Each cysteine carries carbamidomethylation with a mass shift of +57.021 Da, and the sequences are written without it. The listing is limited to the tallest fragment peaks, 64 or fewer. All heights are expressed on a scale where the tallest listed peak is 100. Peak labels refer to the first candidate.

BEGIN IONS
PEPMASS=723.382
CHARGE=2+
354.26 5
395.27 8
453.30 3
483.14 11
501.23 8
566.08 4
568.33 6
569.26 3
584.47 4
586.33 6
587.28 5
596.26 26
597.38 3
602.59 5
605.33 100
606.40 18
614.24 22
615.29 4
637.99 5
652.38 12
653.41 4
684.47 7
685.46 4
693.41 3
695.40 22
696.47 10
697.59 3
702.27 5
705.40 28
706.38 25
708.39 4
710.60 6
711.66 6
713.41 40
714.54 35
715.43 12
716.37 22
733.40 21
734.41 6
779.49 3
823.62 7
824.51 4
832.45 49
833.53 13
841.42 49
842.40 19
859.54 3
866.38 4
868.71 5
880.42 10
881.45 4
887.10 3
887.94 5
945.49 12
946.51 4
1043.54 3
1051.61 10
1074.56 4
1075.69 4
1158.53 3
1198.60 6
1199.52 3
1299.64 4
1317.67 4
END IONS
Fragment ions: y3 +M[Oxidation]TK = 395.27, y5 +PI = 605.33, y6 +Q = 733.40, y7 +V = 832.45, y8 +I = 945.49, y9 +E = 1074.56, b4 = 501.23, b5 +I = 614.24, b6 +V = 713.41, b7 +Q = 841.42, b9 +PI = 1051.61, b10 +M[Oxidation] = 1198.60, y6-17 = 716.37, b3-18 = 354.26, b4-18 = 483.14, b5-18 = 596.26, b6-18 = 695.40, a5 = 586.33, b5-18+i = 597.38, y5+i = 606.40, b5+i = 615.29, b6-18+i = 696.47, y6+i = 734.41, y7+i = 833.53, b7+i = 842.40, y8+i = 946.51, b10+i = 1199.52
Call: ELEEIVQPIM[Oxidation]TK
ID confidence: 99%
Modifications: oxidation on M10; Formula: C63H108N14O22S; Monoisotopic mass: 1444.7483 Da; Intensity explained: 66%; Backbone bonds with an ion: 7 of 11; Residues the ladder does not order: E1-E3, P8-I9, T11-K12

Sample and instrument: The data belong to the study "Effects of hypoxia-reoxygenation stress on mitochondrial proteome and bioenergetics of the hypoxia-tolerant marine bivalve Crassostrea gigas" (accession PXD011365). The specimen is from Magallana gigas. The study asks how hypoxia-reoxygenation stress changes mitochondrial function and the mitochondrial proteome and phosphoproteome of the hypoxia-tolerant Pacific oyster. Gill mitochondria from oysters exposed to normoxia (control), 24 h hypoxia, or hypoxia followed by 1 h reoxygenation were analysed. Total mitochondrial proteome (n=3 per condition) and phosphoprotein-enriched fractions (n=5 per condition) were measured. Enzyme used for proteolysis: trypsin. Expect fragment mass errors of up to 0.5 m/z.